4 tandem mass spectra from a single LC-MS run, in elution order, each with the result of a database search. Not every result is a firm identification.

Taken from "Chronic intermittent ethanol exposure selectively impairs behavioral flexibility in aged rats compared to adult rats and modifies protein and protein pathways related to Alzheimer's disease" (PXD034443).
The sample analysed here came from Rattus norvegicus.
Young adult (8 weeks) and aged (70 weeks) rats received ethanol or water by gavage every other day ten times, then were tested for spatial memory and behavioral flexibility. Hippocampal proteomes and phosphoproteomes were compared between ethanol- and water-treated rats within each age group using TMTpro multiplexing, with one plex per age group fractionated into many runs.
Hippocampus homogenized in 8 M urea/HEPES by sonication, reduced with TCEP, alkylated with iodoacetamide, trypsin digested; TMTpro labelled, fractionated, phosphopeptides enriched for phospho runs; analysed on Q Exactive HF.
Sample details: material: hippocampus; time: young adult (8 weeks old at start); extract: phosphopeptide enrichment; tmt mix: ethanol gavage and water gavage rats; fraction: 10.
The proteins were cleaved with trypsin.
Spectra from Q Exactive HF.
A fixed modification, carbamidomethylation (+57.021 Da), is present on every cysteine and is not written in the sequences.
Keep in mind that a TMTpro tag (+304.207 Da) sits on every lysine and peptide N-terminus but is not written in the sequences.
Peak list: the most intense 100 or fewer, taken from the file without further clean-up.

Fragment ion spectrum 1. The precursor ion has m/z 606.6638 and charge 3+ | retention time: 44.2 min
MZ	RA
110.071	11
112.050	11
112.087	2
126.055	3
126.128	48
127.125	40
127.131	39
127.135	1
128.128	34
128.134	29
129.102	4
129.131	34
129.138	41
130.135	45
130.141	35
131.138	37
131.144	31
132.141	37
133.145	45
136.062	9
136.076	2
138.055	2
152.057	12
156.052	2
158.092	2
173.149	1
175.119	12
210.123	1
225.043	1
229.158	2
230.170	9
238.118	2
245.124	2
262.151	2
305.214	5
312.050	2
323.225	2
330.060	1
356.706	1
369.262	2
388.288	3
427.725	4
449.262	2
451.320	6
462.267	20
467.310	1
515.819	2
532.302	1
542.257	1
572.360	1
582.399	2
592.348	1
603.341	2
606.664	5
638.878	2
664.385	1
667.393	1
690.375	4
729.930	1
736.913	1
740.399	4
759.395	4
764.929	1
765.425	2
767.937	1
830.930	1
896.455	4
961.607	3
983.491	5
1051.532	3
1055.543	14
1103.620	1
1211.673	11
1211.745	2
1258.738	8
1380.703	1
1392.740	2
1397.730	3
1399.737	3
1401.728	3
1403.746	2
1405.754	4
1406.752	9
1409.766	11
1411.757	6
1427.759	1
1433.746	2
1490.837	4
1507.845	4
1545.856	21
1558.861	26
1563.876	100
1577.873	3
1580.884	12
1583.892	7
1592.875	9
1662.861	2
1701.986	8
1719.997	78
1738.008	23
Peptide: KSHS[Phospho]LDSLSR [90%]
Calculated monoisotopic mass: 1816.9694 Da
Peak labels: 175.12 = y1 | 262.15 = y2 | 462.27 = y4 | 690.38 = y6 | 369.26 = b1 2+ | 961.61 = b3 | 158.09 = y1-NH3 | 245.12 = y2-NH3 | 759.40 = y7-H3PO4 | 896.46 = y8-H3PO4 | 983.49 = y9-H3PO4 | 515.82 = b4-H3PO4 2+ | 572.36 = b5-H3PO4 2+ | 1258.74 = b6-H3PO4 | 729.93 = b8-H3PO4 2+ | 606.66 = precursor 3+ | 110.07 = immonium H | 112.09 = immonium R-NH3 | 305.21 = whole tag | 126.13 = reporter ion | 127.13 = reporter ion | 127.13 = reporter ion | 127.14 = reporter ion | 128.13 = reporter ion | 128.13 = reporter ion | 129.13 = reporter ion | 129.14 = reporter ion | 130.14 = reporter ion | 130.14 = reporter ion | 131.14 = reporter ion | 131.14 = reporter ion | 132.14 = reporter ion | 133.15 = reporter ion

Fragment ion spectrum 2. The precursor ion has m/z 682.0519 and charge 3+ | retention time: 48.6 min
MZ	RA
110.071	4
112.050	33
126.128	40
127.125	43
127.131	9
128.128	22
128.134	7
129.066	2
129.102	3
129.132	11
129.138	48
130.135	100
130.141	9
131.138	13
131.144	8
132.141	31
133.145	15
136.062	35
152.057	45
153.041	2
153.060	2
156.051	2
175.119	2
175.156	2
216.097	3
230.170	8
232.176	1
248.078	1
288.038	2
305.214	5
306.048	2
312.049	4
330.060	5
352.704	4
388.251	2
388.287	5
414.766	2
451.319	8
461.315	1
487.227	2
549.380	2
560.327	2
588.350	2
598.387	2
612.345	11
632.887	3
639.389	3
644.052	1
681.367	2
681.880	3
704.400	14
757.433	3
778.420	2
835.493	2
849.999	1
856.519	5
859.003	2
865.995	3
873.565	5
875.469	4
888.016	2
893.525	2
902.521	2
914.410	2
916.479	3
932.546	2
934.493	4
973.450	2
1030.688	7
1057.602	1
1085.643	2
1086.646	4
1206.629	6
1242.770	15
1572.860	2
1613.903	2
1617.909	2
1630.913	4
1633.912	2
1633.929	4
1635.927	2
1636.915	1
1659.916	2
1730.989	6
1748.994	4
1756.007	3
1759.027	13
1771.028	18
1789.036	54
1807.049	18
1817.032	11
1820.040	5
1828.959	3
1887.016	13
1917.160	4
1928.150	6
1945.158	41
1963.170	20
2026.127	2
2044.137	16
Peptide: RSSS[Phospho]PDKFK [85%]; or other [15%]
Calculated monoisotopic mass: 2043.1336 Da
Peak labels: 451.32 = y1 | 598.39 = y2 | 1030.69 = y3 | 1242.77 = y5 | 461.32 = b1 | 704.40 = b4-H3PO4 | 352.70 = b4-H3PO4 2+ | 916.48 = b6-H3PO4 | 2044.14 = precursor | 305.21 = whole tag | 126.13 = reporter ion | 127.13 = reporter ion | 127.13 = reporter ion | 128.13 = reporter ion | 128.13 = reporter ion | 129.13 = reporter ion | 129.14 = reporter ion | 130.14 = reporter ion | 130.14 = reporter ion | 131.14 = reporter ion | 131.14 = reporter ion | 132.14 = reporter ion | 133.15 = reporter ion

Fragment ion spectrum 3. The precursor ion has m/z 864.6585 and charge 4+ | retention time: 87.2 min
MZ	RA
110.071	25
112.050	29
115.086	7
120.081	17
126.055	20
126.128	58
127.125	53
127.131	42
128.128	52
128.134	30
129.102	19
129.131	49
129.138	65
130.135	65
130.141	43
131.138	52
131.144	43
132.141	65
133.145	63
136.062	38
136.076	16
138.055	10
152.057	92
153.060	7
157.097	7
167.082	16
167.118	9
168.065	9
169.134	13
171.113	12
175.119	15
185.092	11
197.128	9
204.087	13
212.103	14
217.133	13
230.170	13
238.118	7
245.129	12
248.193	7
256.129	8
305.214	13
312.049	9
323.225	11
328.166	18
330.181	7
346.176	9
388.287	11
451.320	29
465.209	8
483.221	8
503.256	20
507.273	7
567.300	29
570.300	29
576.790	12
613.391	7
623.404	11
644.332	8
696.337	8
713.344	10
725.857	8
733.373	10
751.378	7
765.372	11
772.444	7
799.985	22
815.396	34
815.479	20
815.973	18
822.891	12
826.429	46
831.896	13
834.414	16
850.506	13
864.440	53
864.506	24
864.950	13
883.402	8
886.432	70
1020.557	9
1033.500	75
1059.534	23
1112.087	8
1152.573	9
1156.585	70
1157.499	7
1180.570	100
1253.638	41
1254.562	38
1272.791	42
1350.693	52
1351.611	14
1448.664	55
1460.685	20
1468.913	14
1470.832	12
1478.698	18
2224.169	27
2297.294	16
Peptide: SDHGNAFFPNSPSPFTPPPPQT[Phospho]PSPHGTR [50%]; or SDHGNAFFPNSPSPFTPPPPQTPS[Phospho]PHGTR [50%]
The fragments leave the site open.
Peak labels (first sequence): 175.12 = y1 | 567.30 = y5 | 751.38 = y7 | 1157.50 = y10 | 1254.56 = y11 | 1351.61 = y12 | 1448.66 = y13 | 507.27 = b2 | 644.33 = b3 | 815.40 = b5 | 886.43 = b6 | 1033.50 = b7 | 1180.57 = b8 | 696.34 = b10 2+ | 1478.70 = b11 | 831.90 = b13 2+ | 733.37 = y7-H2O | 834.41 = y8-H3PO4 | 1059.53 = y10-H3PO4 | 1156.59 = y11-H3PO4 | 1253.64 = y12-H3PO4 | 1350.69 = y13-H3PO4 | 1460.69 = b11-H2O | 822.89 = b13-H2O 2+ | 1152.57 = a8 | 157.10 = int SP-CO | 167.08 = int SP-H2O | 185.09 = int SP | 212.10 = int PN | 217.13 = int FP-CO | 245.13 = int FP | 328.17 = int PFT-H2O | 346.18 = int PFT | 483.22 = int PNSPS | 110.07 = immonium H | 120.08 = immonium F | 305.21 = whole tag | 126.13 = reporter ion | 127.13 = reporter ion | 127.13 = reporter ion | 128.13 = reporter ion | 128.13 = reporter ion | 129.13 = reporter ion | 129.14 = reporter ion | 130.14 = reporter ion | 130.14 = reporter ion | 131.14 = reporter ion | 131.14 = reporter ion | 132.14 = reporter ion | 133.15 = reporter ion

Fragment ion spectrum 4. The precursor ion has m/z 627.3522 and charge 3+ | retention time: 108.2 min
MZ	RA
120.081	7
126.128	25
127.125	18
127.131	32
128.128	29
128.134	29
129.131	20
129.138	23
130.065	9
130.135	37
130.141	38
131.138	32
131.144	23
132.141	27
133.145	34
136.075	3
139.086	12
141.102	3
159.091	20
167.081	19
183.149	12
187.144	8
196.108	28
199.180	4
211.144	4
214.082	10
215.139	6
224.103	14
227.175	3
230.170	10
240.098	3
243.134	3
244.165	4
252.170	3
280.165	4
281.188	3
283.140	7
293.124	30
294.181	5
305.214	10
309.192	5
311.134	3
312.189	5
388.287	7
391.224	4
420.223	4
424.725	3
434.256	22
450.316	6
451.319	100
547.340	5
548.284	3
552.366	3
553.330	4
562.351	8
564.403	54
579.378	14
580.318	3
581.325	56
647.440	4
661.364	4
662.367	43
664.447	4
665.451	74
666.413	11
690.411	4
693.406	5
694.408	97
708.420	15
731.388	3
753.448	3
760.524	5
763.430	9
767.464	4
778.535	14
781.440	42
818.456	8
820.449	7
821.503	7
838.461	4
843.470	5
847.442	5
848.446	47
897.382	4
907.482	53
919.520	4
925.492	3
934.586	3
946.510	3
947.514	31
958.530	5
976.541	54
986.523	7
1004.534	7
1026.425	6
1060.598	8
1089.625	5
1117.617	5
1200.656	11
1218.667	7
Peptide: EFISGS[Phospho]PLTLK [99%]
Calculated monoisotopic mass: 1879.0353 Da
Peak labels: 451.32 = y1 | 564.40 = y2 | 665.45 = y3 | 778.54 = y4 | 434.26 = b1 | 581.33 = b2 | 694.41 = b3 | 781.44 = b4 | 838.46 = b5 | 647.44 = y3-H2O | 760.52 = y4-H2O | 763.43 = b4-H2O | 820.45 = b5-H2O | 907.48 = b6-H3PO4 | 1004.53 = b7-H3PO4 | 1117.62 = b8-H3PO4 | 1218.67 = b9-H3PO4 | 553.33 = a2 | 666.41 = a3 | 753.45 = a4 | 183.15 = int PL-CO | 187.14 = int LT-CO | 211.14 = int PL | 215.14 = int LT | 294.18 = int PLT-H2O | 312.19 = int PLT | 120.08 = immonium F | 305.21 = whole tag | 126.13 = reporter ion | 127.13 = reporter ion | 127.13 = reporter ion | 128.13 = reporter ion | 128.13 = reporter ion | 129.13 = reporter ion | 129.14 = reporter ion | 130.14 = reporter ion | 130.14 = reporter ion | 131.14 = reporter ion | 131.14 = reporter ion | 132.14 = reporter ion | 133.15 = reporter ion